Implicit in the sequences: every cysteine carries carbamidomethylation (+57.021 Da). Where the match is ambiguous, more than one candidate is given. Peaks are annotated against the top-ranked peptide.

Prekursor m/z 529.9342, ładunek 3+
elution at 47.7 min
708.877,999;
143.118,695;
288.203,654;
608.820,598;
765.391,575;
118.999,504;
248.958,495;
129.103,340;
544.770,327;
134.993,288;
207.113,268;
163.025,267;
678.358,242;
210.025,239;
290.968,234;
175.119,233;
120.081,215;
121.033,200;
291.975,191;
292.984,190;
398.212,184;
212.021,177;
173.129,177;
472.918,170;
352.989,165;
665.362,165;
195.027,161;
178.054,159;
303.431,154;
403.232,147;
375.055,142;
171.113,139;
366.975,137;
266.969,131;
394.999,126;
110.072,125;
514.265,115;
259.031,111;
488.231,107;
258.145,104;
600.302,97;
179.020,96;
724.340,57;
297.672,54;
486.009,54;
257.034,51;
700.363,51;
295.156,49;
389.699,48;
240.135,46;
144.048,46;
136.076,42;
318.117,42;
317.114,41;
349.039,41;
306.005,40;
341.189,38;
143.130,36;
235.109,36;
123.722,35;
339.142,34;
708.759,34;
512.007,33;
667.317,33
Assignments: {"288.203": "y2", "765.391": "y6", "678.358": "y5", "175.119": "y1", "120.081": "Imm-F", "403.232": "y3", "110.072": "Imm-H", "514.265": "y4-NH3", "724.340": "b7", "339.142": "b3", "667.317": "b6"}
Potential peptides:
#1 NSHKEAGVSFQDLR, probability 99%
Modifications: none
Theoretical neutral mass: 1586.7801 Da
Precursor mass error: +0.4 ppm
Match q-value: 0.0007
Neutral mass: 1586.781 Da

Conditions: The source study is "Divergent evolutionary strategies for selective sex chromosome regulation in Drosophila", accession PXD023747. The sample originates from Drosophila virilis. Conditions of this sample: treatment: FLAG pull-down of MSL2vir-FLAG; extract: anti-FLAG affinity purification, on-bead tryptic digest. Digested with trypsin. The measurements used Q Exactive HF as the mass spectrometer and HCD for fragmentation.